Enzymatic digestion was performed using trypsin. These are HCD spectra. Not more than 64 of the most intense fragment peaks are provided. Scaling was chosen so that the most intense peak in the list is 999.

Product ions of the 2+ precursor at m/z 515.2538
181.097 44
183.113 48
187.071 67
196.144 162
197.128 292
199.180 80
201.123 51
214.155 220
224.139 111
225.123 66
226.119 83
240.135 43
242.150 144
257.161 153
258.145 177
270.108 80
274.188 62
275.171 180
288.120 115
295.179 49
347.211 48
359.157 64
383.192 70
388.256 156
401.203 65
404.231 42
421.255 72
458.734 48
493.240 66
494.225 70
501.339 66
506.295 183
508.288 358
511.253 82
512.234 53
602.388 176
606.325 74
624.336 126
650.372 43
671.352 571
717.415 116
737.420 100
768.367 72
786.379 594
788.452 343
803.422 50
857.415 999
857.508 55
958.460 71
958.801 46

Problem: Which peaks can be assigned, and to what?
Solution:
y2	274.19
y3	421.26
y4	508.29
y5	671.35
y6	786.38
y7	857.42
y8	958.46
b4	359.16
y2-NH3	257.16
y3-NH3	404.23
y6-H2O	768.37
b3-H2O	226.12
AD internal	187.07
TAD-H2O internal	270.11
TAD internal	288.12

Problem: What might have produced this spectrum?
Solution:
1. ATADYSFVR, probability 99%
Another precursor seems to contribute: QIADTIIQK (2+), giving b2 242.15, y2 275.17, y3 388.26, y4 501.34, y5 602.39, y6 717.42, y7 788.45